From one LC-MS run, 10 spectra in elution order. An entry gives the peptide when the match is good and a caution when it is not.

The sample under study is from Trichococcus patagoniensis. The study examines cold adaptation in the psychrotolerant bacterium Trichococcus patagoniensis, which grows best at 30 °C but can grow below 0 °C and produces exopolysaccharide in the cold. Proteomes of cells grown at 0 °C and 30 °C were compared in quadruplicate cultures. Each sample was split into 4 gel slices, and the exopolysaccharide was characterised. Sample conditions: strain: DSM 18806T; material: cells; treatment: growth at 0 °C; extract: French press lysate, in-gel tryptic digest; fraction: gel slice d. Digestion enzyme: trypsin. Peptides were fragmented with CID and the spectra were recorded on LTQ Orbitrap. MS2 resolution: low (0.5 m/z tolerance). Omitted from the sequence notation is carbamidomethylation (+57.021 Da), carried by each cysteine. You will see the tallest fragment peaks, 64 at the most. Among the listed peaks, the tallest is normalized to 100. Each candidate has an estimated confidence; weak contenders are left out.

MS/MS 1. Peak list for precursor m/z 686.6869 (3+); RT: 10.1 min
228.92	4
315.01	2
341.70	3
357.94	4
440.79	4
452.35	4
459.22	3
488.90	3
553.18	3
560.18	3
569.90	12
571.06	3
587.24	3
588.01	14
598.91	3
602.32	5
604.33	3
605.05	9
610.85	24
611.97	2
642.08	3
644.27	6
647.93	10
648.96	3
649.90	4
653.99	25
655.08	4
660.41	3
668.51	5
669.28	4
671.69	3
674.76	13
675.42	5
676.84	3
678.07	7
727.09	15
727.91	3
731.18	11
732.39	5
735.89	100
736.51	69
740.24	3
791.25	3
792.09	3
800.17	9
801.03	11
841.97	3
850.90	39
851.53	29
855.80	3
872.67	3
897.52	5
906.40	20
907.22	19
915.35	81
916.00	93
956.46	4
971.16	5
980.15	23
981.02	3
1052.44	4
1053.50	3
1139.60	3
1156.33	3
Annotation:
315.01 y3 +PAK
587.24 y6 +GSK
644.27 y7 +G
731.18 y8 +S
602.32 y13²⁺
735.89 y16²⁺ +PGI
800.17 y17²⁺ +E
850.90 y18²⁺ +T
915.35 y19²⁺ +E
610.85 y19³⁺
980.15 y20²⁺ +E
653.99 y20³⁺
228.92 b2 +VE
357.94 b3 +E
459.22 b4 +T
588.01 b5 +E
736.51 b15²⁺
956.46 b20²⁺
906.40 y19-H2O²⁺
Likeliest peptide: VEETEPGIKGDTASGGSKPAK [0.99]
Matched intensity: 57%

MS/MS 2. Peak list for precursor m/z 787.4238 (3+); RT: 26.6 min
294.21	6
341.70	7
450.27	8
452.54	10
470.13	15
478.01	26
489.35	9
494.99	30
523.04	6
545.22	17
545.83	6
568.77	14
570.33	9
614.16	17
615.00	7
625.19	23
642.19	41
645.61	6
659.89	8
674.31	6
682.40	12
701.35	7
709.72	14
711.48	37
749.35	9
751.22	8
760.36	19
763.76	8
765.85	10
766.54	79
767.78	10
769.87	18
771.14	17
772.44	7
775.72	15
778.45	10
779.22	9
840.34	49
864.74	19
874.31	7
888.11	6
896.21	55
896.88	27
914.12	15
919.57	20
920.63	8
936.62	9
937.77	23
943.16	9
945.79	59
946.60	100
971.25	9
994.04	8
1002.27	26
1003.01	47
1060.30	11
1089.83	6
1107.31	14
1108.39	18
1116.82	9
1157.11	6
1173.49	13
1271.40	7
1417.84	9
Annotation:
489.35 y4
919.57 y8
1089.83 y10 +AV
545.22 y10²⁺
1417.84 y14
709.72 y14²⁺
840.34 y16²⁺ +NM(ox)
896.21 y17²⁺ +I
945.79 y18²⁺ +V
1003.01 y19²⁺ +I
711.48 y20³⁺ +K
470.13 b4
682.40 b6 +VI
341.70 b6²⁺
936.62 b18²⁺
701.35 y6-NH3
778.45 b7-H2O
920.63 y8+i
Likeliest peptide: IDKIVINM(ox)GVGDAVSNTKNLDK [0.90]
Matched intensity: 34%

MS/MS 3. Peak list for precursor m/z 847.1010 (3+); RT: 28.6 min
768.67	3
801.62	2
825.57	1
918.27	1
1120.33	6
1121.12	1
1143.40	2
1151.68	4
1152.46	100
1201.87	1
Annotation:
1152.46 y20²⁺
768.67 y20³⁺
801.62 y21³⁺ +V
Likeliest peptide: HVPVYIQEDM(ox)VGHKLGEFAPTR [0.60]

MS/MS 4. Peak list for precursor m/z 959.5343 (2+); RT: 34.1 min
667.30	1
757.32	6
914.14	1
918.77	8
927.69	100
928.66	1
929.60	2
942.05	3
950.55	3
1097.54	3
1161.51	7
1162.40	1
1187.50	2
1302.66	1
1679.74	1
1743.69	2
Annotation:
757.32 y6
1187.50 y10
1161.51 b10
1743.69 b15
927.69 b8-H2O
950.55 prec-H2O²⁺
928.66 b8-H2O+i
1162.40 b10+i
Likeliest peptide: KAM(ox)LRDLTTDLLINER [0.90]
Matched intensity: 85%

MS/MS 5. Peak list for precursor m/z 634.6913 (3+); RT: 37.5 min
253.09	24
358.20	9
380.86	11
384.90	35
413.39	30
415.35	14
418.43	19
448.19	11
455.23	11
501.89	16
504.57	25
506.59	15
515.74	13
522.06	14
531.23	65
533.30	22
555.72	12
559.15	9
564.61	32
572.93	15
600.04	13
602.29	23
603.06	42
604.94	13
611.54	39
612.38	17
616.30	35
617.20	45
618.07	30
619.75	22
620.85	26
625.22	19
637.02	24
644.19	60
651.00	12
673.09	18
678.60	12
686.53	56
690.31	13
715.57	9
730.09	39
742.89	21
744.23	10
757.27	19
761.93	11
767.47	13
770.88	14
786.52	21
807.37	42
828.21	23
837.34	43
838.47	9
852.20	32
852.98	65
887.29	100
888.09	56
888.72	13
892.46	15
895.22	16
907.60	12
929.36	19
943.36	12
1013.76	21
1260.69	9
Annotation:
531.23 y4
644.19 y5 +L
757.27 y6 +L
730.09 y12²⁺
786.52 y13²⁺ +L
852.20 y14²⁺ +M
887.29 y15²⁺ +A
600.04 b5
358.20 b6²⁺ +D
828.21 b7 +L
929.36 b8 +T
515.74 b9²⁺ +T
686.53 b12²⁺ +DLL
742.89 b13²⁺ +I
620.85 b11-H2O²⁺
Likeliest peptide: KAMLRDLTTDLLINER [0.99]
Matched intensity: 33%

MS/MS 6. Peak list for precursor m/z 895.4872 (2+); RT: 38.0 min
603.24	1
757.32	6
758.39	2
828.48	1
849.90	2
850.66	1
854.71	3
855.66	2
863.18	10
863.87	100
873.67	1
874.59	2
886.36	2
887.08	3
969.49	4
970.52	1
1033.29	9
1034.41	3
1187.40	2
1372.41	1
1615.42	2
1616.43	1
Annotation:
757.32 y6
1033.29 b9
887.08 prec-NH3²⁺
758.39 y6+i
1034.41 b9+i
Likeliest peptide: AM(ox)LRDLTTDLLINER [0.90]
Matched intensity: 14%

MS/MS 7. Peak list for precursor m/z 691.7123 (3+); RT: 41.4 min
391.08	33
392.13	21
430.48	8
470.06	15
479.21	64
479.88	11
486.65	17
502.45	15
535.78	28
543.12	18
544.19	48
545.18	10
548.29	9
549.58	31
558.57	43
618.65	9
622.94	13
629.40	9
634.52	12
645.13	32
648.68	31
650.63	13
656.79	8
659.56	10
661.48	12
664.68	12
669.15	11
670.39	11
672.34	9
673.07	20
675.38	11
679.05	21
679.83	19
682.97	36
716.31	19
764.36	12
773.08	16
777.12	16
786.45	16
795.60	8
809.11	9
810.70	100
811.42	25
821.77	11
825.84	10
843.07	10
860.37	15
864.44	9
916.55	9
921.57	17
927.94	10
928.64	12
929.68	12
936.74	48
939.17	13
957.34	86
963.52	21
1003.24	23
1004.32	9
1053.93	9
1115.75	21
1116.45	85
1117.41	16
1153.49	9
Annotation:
716.31 y6
860.37 y8 +SG
957.34 y9 +P
479.21 y9²⁺
535.78 y10²⁺ +L
936.74 y17²⁺
1003.24 b9
1116.45 b10 +L
558.57 b10²⁺
650.63 b12²⁺ +PS
786.45 b15²⁺ +GVD
843.07 b16²⁺ +I
502.45 b9²⁺ or y4
1004.32 b9+i
1117.41 b10+i
Likeliest peptide: TVDALM(ox)KLDLPSGVDIEIK [0.99]
Matched intensity: 36%

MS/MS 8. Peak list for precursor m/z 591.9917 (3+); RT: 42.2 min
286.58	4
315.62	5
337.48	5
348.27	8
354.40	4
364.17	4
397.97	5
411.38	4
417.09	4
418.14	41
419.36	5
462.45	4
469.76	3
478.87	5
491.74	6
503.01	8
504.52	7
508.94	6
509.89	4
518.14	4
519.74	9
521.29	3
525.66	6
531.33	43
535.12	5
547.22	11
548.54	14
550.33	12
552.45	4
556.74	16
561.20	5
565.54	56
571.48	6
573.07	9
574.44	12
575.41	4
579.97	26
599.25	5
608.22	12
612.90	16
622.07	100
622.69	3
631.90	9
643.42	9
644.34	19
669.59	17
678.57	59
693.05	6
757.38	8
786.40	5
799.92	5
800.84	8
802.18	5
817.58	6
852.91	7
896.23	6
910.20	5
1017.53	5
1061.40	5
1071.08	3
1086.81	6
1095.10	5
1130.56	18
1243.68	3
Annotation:
418.14 y3 +NER
531.33 y4 +I
644.34 y5 +L
757.38 y6 +L
786.40 y13²⁺
1017.53 b9
1130.56 b10 +L
565.54 b10²⁺
1243.68 b11 +L
622.07 b11²⁺
678.57 b12²⁺ +I
800.84 b14²⁺ +NE
556.74 b10-H2O²⁺
Likeliest peptide: AMLRDLTTDLLINER [0.90]
Matched intensity: 52%

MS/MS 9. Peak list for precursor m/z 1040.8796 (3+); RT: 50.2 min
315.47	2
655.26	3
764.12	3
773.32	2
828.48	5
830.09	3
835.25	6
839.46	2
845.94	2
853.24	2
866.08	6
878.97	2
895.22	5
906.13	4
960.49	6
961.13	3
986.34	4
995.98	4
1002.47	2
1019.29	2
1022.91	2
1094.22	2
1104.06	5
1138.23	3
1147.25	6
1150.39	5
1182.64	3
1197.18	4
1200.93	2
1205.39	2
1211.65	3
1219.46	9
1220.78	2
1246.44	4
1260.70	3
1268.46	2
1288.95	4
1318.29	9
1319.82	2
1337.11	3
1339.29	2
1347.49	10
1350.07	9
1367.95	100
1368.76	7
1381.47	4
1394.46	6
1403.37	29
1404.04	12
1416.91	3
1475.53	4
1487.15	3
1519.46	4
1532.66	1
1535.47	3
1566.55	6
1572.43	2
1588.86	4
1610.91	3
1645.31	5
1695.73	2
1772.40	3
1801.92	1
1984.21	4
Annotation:
828.48 y8
1002.47 y10 +SS
1588.86 y16
961.13 y19²⁺ +FKG
1219.46 y24²⁺
1347.49 b14
1475.53 b15 +K
1532.66 b16 +G
866.08 b18²⁺ +PT
1801.92 b19 +A
1147.25 b24²⁺
1211.65 b25²⁺ +E
1318.29 b27²⁺ +DV
1367.95 b28²⁺ +V
1403.37 b29²⁺ +A
Likeliest peptide: AAVAAGLEGMESIFKGPTAVAFSSEDVVAPAK [0.99]
Matched intensity: 52%

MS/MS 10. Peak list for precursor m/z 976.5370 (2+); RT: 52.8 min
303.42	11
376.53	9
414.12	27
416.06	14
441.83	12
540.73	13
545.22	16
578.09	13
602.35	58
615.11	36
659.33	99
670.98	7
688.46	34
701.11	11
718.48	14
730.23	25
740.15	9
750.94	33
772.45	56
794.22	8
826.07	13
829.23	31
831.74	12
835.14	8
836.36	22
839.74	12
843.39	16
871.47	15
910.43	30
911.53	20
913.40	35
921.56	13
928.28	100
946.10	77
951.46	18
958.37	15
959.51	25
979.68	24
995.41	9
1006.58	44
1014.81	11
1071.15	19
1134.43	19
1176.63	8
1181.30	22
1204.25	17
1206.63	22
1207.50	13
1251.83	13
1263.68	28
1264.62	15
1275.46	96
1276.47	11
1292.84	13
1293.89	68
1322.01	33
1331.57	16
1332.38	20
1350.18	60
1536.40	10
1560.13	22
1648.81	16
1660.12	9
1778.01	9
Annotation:
545.22 y4
602.35 y5 +G
659.33 y6 +G
772.45 y7 +I
843.39 y8 +A
1006.58 y9 +Y
1206.63 y11 +TV
1263.68 y12 +G
1293.89 b12
1778.01 b17
718.48 a7
1207.50 y11+i
1264.62 y12+i
Likeliest peptide: IVDFLTGTVYAIGGEIQR [0.99]
Matched intensity: 28%